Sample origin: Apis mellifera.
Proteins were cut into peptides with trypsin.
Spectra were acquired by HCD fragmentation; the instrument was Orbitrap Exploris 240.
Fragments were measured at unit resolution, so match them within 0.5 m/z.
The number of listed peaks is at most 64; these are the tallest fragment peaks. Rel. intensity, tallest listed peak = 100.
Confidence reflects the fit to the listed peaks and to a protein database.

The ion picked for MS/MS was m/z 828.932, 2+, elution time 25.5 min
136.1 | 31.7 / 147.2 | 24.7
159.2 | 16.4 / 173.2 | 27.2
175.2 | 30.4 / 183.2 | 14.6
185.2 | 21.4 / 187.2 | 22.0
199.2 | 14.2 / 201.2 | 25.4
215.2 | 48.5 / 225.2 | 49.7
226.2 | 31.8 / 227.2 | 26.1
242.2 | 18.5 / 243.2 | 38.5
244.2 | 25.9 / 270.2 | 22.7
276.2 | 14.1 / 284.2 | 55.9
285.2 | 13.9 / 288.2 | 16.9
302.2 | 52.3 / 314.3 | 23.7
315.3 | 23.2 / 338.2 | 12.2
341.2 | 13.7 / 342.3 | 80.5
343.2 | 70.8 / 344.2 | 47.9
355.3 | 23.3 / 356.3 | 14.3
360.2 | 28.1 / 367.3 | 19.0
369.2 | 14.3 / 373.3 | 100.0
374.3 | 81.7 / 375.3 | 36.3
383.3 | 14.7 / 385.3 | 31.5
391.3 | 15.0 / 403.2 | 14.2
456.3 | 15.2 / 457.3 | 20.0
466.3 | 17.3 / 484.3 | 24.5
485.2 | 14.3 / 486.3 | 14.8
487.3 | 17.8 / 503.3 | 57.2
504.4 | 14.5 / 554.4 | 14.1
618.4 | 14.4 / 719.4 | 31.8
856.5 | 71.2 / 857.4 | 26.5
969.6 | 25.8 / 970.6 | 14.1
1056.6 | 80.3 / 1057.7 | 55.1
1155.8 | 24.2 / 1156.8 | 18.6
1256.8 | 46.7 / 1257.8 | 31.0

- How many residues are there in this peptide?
  It has 15 residues.

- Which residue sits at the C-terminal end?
  Arginine, written R.

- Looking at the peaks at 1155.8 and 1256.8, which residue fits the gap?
  The separation is 101.0, consistent with threonine (T) at residue mass 101.0.

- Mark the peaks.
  {"175.2": "y1 +R", "503.3": "y4 +LQS", "618.4": "y5 +D", "719.4": "y6 +T", "856.5": "y7 +H", "969.6": "y8 +L", "1056.6": "y9 +S", "1155.8": "y10 +V", "1256.8": "y11 +T", "215.2": "b2 +VD", "302.2": "b3 +S", "486.3": "y4-NH3", "284.2": "b3-H2O", "383.3": "b4-H2O", "484.3": "b5-H2O", "187.2": "a2", "373.3": "a4 or y3-NH3", "504.4": "y4 M+1", "857.4": "y7 M+1", "970.6": "y8 M+1", "1057.7": "y9 M+1", "1156.8": "y10 M+1", "1257.8": "y11 M+1"}

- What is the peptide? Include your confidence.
  VDSVTVSLHTDLQSR
Probability: 0.99
Other possibilities: nothing close

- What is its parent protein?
  Larval-specific very high density lipoprotein precursor (726182, A0A7M6UWP8), residues 1468 to 1482.

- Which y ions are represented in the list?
  y1, y4, y5, y6, y7, y8, y9, y10 and y11.